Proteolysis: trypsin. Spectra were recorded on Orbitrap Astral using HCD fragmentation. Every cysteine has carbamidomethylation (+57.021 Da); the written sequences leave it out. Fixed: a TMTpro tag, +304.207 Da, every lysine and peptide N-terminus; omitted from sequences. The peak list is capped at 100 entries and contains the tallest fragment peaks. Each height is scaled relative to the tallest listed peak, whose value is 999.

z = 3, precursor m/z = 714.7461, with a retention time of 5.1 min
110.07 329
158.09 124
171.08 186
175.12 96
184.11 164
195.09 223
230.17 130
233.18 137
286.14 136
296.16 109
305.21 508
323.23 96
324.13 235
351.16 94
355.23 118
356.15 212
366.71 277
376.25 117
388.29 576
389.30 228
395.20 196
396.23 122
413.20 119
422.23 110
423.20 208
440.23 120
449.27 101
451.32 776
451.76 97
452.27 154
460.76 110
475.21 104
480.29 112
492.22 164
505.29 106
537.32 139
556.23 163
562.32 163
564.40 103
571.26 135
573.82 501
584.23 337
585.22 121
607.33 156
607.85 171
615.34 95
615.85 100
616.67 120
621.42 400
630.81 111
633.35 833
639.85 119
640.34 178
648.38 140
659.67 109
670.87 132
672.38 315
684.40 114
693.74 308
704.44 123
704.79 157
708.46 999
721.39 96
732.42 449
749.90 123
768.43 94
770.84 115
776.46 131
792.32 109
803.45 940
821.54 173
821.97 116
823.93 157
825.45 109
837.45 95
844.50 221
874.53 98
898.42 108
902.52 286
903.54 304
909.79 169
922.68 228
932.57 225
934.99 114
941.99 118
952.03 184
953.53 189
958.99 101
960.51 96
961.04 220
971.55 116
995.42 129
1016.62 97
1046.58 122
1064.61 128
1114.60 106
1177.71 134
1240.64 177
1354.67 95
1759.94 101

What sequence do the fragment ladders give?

In neutral form, the 3+ precursor at m/z 714.7461 has a mass of 2141.216 Da.

y ladder as read from the C-terminus, with water plus a proton (19.018) as the base:
y1 451.32: +432.30 = K(+304.21)
y2 564.40: +113.08 = L/I
y3 621.42: +57.02 = G
y4 708.46: +87.04 = S
y5 821.54: +113.08 = L/I
Going from the last y ion to the whole peptide (MH+): 1320.68 = an unresolved gap

The b series goes from the N-terminus, and its starting value is a proton (1.007):
b1 376.25: +375.24 = A with the terminal +304.21
b2 505.29: +129.04 = E
b3 562.32: +57.03 = G
b4 633.35: +71.03 = A
b5 732.42: +99.07 = V
b6 803.45: +71.03 = A
b7 902.52: +99.07 = V
b9 1046.58: +144.06 = a mass that would fit G + S

Given the precursor mass, the b ion at 1046.58 and the y ion at 821.54 break bonds that are 275.11 apart: a mass that would fit F + Q, or M(+15.99) + Q

Reading, N- to C-terminus: AEGAVAV<144.06><275.11>LSGLK (unresolved stretches are given as masses). Mass does not tell L from I, so L stands for either.

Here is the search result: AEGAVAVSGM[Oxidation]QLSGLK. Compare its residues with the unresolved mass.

The gap of 144.06 is SG, calculated 144.053.
The gap of 275.11 is M[Oxidation]Q, calculated 275.094.
Its calculated mass is 2141.201 Da, and the precursor gives 2141.216.

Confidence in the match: good
Annotated peaks:
| m/z | ion |
|---|---|
| 305.21 | cleaved tag |
| 376.25 | b1 |
| 451.32 | y1 |
| 505.29 | b2 |
| 562.32 | b3 |
| 564.40 | y2 |
| 615.34 | b4-H2O |
| 621.42 | y3 |
| 633.35 | b4 |
| 708.46 | y4 |
| 732.42 | b5 |
| 803.45 | b6 |
| 821.54 | y5 |
| 874.53 | a7 |
| 902.52 | b7 |
| 932.57 | y6-NH3 |
| 971.55 | b8-H2O |
| 1046.58 | b9 |